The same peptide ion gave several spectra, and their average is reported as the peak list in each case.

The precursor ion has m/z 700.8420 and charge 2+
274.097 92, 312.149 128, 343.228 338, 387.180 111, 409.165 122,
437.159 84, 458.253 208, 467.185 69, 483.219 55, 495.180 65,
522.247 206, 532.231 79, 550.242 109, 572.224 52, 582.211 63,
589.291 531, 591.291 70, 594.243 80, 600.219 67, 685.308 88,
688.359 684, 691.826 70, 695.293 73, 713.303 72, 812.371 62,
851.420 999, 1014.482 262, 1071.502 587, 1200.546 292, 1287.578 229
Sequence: LSEGYYVMDPVK - 99%
Molecular formula: C64H97N13O20S
Theoretical neutral mass: 1399.6694 Da
Share of listed intensity explained: 90%
Bonds covered: 9 of 11
Stretches of unproven order: P10-K12
Marked peaks: y3 = 343.23; y4 = 458.25; y5 = 589.29; y6 = 688.36; y7 = 851.42; y8 = 1014.48; y9 = 1071.50; y10 = 1200.55; y11 = 1287.58; b4 = 387.18; b5 = 550.24; b6 = 713.30; b7 = 812.37; b3-H2O = 312.15; b5-H2O = 532.23; b6-H2O = 695.29; a5 = 522.25; a6 = 685.31; precursor-H2O++ = 691.83; SEG internal = 274.10; SEGY internal = 437.16; GYYV internal = 483.22

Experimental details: The origin of the sample is Zea mays. The spectra were recorded with CID fragmentation.